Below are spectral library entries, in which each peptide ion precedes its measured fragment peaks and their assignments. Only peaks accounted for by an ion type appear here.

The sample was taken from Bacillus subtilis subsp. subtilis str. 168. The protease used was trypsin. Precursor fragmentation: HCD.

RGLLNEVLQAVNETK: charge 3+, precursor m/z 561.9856
683.3864 (int. 100) = b6
782.4574 (int. 40) = b7
655.3899 (int. 28) = a6
554.3453 (int. 28) = b5
661.3527 (int. 25) = y6
902.4898 (int. 19) = y8
590.3141 (int. 18) = y5
491.2439 (int. 18) = y4
248.1606 (int. 18) = y2
772.3839 (int. 17) = y7-NH3
327.2139 (int. 15) = b3
789.4124 (int. 14) = y7
440.2986 (int. 14) = b4
244.0921 (int. 12) = internal-NE
895.5286 (int. 12) = b8
242.1513 (int. 6) = internal-LQ
754.4568 (int. 6) = a7
129.1022 (int. 5) = y1-H2O
130.0867 (int. 5) = y1-NH3
771.4015 (int. 4) = y7-H2O
526.3497 (int. 4) = a5
666.3665 (int. 4) = b6-NH3
How sure: very strong, 99%